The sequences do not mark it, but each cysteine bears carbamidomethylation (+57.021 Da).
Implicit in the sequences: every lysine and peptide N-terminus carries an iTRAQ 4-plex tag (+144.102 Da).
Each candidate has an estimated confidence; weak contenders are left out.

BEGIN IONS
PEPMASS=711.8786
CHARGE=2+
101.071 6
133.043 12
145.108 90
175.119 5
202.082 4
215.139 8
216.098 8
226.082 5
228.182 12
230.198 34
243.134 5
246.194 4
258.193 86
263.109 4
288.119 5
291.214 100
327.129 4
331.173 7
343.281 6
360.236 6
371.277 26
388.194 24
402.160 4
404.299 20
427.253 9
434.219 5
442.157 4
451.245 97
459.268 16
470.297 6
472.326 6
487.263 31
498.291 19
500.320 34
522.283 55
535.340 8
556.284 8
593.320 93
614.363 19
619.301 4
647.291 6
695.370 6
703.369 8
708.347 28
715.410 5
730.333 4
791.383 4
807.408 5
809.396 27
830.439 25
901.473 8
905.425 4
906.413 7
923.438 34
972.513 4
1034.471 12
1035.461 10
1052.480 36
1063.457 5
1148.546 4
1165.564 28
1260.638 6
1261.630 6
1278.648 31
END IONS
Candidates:
1) LIENTDAACK, probability 99%
PTMs: only the fixed ones | Chemical formula: C54[13C]6H103N15[15N]2O20S | Theoretical neutral mass: 1421.7428 Da | Mass error: -0.1 ppm | Explained intensity: 77% | Bond coverage: 9 of 9 | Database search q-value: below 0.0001 | Protein: Glutathione S-transferase kappa 1 (Gstk1, Q9DCM2) | Position in protein: 168-177 | Taxon: Mus musculus | Neutral mass: 1421.743 Da
Peak assignments: 133.043 imm. C(cam), 145.108 intact tag, 215.139 int IE-CO, 216.098 int NT, 230.198 a1+, 243.134 int IE, 258.193 b1+, 288.119 int TDA, 291.214 y1+, 343.281 a2+, 371.277 b2+, 402.160 int NTDA, 434.219 y2-NH3+, 451.245 y2+, 472.326 a3+, 500.320 b3+, 522.283 y3+, 593.320 y4+, 614.363 b4+, 703.369 prec-NH3++, 708.347 y5+, 715.410 b5+, 791.383 y6-H2O+, 809.396 y6+, 830.439 b6+, 901.473 b7+, 905.425 y7-H2O+, 906.413 y7-NH3+, 923.438 y7+, 972.513 b8+, 1034.471 y8-H2O+, 1035.461 y8-NH3+, 1052.480 y8+, 1148.546 y9-NH3+, 1165.564 y9+

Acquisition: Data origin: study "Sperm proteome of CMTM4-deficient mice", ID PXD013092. Sample: Mus musculus. The sample: material: sperm; itraq mix: Cmtm4 knockout and wild type. The protease here was trypsin. These spectra were measured on Q Exactive.